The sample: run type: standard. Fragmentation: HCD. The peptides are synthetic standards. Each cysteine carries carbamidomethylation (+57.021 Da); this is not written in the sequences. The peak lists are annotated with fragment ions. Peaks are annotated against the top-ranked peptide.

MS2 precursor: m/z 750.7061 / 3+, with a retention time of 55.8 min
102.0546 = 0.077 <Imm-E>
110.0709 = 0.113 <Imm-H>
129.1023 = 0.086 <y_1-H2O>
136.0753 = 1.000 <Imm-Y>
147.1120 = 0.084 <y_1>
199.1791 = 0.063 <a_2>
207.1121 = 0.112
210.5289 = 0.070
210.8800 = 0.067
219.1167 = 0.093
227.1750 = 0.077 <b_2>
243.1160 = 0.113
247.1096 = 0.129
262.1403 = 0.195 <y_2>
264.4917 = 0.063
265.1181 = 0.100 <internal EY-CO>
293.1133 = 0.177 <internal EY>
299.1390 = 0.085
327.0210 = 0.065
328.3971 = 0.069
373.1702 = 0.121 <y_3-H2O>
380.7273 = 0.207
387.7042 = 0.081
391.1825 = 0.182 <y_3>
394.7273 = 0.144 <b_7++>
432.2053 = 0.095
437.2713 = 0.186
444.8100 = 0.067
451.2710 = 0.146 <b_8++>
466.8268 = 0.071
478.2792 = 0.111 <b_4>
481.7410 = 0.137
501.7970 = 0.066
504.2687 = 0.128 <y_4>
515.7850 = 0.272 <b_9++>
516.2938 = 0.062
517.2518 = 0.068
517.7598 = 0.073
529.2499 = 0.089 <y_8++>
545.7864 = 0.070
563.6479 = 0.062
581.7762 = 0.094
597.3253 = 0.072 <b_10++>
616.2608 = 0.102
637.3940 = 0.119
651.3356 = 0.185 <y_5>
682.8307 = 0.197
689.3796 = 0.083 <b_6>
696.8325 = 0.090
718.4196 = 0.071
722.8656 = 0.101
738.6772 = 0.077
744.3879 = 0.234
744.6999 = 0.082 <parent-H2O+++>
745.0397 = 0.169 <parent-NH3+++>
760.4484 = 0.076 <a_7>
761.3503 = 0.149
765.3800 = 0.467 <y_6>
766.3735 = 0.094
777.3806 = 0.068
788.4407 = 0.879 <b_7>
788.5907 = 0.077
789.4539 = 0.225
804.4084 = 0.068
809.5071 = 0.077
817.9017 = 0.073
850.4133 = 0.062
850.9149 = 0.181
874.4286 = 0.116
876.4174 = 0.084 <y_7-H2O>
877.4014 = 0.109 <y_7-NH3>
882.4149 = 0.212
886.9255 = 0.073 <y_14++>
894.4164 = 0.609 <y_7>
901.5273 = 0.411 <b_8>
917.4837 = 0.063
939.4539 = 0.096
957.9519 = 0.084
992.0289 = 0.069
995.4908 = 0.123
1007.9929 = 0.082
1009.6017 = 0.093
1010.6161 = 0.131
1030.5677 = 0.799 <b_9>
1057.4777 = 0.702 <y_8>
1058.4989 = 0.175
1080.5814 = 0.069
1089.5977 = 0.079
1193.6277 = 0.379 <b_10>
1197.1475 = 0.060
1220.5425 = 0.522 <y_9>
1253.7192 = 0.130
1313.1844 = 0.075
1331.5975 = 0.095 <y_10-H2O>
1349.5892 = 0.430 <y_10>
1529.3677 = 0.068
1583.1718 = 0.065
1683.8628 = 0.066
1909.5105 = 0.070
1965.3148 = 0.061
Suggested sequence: LLNHPNVIEYYENFLEDK
How sure: confident
Other possibilities: n/a
Modified residues: none
Molecular formula: C104H152N24O32
Theoretical neutral mass: 2249.1004 Da
Precursor error: -1.8 ppm
Explained intensity: 60%
Cleavages seen: 14 of 17